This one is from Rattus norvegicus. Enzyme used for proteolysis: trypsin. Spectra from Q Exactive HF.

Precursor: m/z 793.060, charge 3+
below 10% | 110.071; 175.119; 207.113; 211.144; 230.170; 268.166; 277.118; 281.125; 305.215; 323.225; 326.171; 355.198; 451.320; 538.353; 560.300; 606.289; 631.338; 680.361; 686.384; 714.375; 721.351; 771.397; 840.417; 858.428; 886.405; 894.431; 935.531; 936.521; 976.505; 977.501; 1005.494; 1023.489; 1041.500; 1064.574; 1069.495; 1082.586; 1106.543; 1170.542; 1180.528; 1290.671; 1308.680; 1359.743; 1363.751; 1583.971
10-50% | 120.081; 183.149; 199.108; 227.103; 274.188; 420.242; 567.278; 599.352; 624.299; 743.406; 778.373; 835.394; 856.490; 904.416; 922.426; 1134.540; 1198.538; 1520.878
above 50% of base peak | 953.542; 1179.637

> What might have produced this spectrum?
(tmtpro)-DM(ox)GPGGSFEPEPLGSPLDVR
Confidence: 99%

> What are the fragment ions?
y1 at 175.119; y2 at 274.188; y5 at 599.352; y6 at 686.384; y7 at 743.406; y8 at 856.490; y9 at 953.542; y10 at 1082.586; y11 at 1179.637; y12 at 1308.680; b1 at 420.242; b2 at 567.278; b3 at 624.299; b4 at 721.351; b5 at 778.373; b6 at 835.394; b7 at 922.426; b8 at 1069.495; b9 at 1198.538; y9-H2O at 935.531; y9-NH3 at 936.521; y10-H2O at 1064.574; y12-H2O at 1290.671; b3-CH4SO at 560.300; b3-H2O at 606.289; b5-CH4SO at 714.375; b6-CH4SO at 771.397; b7-CH4SO at 858.428; b7-H2O at 904.416; b8-CH4SO at 1005.494; b9-CH4SO at 1134.540; b9-H2O at 1180.528; a7 at 894.431; a8 at 1041.500; a9 at 1170.542; internal PL-CO at 183.149; internal EP-CO at 199.108; internal PL at 211.144; internal EP at 227.103; internal PLG at 268.166; internal FE at 277.118; internal PLD at 326.171; internal PLGS at 355.198; imm F at 120.081; whole tag at 305.215

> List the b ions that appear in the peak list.
b1, b2, b3, b4, b5, b6, b7, b8 and b9.

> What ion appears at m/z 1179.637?
The peak at m/z 1179.637 comes from y11, that is, the last 11 residues (PEPLGSPLDVR), charge 1+.

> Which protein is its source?
Kelch repeat and BTB domain containing 11 (Kbtbd11, D4A5J1), residues 592 to 611.